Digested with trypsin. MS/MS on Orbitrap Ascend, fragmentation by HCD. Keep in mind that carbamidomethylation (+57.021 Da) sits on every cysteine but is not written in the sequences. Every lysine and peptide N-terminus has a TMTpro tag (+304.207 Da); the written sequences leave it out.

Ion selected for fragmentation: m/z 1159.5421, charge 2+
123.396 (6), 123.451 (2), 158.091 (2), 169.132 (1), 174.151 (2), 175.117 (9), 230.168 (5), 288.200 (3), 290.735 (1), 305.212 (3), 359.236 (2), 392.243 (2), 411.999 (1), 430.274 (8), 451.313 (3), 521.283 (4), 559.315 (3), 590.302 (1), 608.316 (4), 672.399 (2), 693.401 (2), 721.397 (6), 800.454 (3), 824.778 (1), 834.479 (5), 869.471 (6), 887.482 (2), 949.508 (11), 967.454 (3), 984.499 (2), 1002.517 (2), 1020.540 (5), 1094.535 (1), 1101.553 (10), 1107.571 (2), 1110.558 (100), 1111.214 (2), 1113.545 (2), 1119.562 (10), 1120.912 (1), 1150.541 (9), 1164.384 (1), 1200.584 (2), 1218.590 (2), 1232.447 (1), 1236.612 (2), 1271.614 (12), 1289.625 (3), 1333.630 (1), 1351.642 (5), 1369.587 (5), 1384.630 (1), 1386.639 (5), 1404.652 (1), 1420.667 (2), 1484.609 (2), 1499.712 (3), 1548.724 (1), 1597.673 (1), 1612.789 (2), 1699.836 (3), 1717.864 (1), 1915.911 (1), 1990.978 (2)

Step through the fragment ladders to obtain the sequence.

A precursor at m/z 1159.5421 with charge 2+ means a neutral mass of 2317.070 Da.

y series, read from the C-terminus, starting from water plus a proton (19.018):
y1 175.117: +156.099 = R
y2 288.200: +113.083 = L/I
y3 359.236: +71.036 = A
y4 430.274: +71.038 = A
y5 559.315: +129.041 = E
y6 672.399: +113.084 = L/I
y7 800.454: +128.055 = Q
y8 967.454: +167.000 = S(+79.97)
y? 1369.587: +402.133 = unidentified residues
y? 1484.609: +115.022 = D
How far from the last y ion to MH+? 833.47 = unidentified residues

Reading the b ions from the N-terminus, with a proton (1.007) as the start:
b1 392.243: +391.236 = S with the terminal +304.21
b2 521.283: +129.040 = E
b3 608.316: +87.033 = S
b4 721.397: +113.081 = L/I
b5 834.479: +113.082 = L/I
b6 949.508: +115.029 = D
b7 1020.540: +71.032 = A
b8 1107.571: +87.031 = S
b9 1236.612: +129.041 = E
b10 1351.642: +115.030 = D

The peptide comes out as SESLIDASEDS(+79.97)QLEAAIR, calculated mass 2317.101 Da. The mass differences alone cannot distinguish L from I.

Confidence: 0.99
Assigned peaks: 175.12 [y1]; 288.20 [y2]; 359.24 [y3]; 430.27 [y4]; 559.32 [y5]; 672.40 [y6]; 800.45 [y7]; 967.45 [y8]; 1369.59 [y12]; 1484.61 [y13]; 392.24 [b1]; 521.28 [b2]; 608.32 [b3]; 721.40 [b4]; 834.48 [b5]; 949.51 [b6]; 1020.54 [b7]; 1107.57 [b8]; 1236.61 [b9]; 1351.64 [b10]; 158.09 [y1-NH3]; 869.47 [y8-H3PO4]; 984.50 [y9-H3PO4]; 1113.55 [y10-H3PO4]; 1271.61 [y12-H3PO4]; 1386.64 [y13-H3PO4]; 1499.71 [y14-H3PO4]; 1612.79 [y15-H3PO4]; 1699.84 [y16-H3PO4]; 590.30 [b3-H2O]; 1333.63 [b10-H2O]; 1420.67 [b11-H3PO4]; 1548.72 [b12-H3PO4]; 693.40 [a4]; 1110.56 [precursor-H3PO4(2+)]; 1150.54 [precursor-H2O(2+)]; 305.21 [whole tag]